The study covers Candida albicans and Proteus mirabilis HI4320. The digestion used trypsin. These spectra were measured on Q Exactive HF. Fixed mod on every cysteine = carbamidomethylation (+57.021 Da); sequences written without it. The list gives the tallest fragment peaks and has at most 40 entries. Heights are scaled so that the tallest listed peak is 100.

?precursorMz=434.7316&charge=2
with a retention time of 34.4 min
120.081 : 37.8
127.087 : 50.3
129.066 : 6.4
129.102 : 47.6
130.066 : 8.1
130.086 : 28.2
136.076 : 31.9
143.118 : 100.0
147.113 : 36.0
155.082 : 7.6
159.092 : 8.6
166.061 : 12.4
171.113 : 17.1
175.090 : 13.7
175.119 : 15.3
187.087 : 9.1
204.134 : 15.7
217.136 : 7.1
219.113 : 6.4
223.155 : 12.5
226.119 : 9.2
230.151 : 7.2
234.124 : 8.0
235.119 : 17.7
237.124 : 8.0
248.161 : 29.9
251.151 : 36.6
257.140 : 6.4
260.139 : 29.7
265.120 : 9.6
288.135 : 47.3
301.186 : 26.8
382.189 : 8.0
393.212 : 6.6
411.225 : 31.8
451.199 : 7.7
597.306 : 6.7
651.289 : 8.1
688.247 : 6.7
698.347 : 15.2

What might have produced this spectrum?
AVTWYTK
Confidence: high, 99%

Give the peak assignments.
147.113 [y_1]; 248.161 [y_2]; 411.225 [y_3]; 597.306 [y_4]; 698.347 [y_5]; 171.113 [b_2]; 129.102 [y_1-18]; 130.086 [y_1-17]; 230.151 [y_2-18]; 393.212 [y_3-18]; 143.118 [a_2]; 451.199 [int. TWY]; 136.076 [imm(Y)]; 159.092 [imm(W)]

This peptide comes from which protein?
Exported protein (PMI0007, B4F2V3, Proteus mirabilis), residues 172 to 178.

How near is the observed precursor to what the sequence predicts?
theoretical_mz=434.7318; error=-0.5 ppm.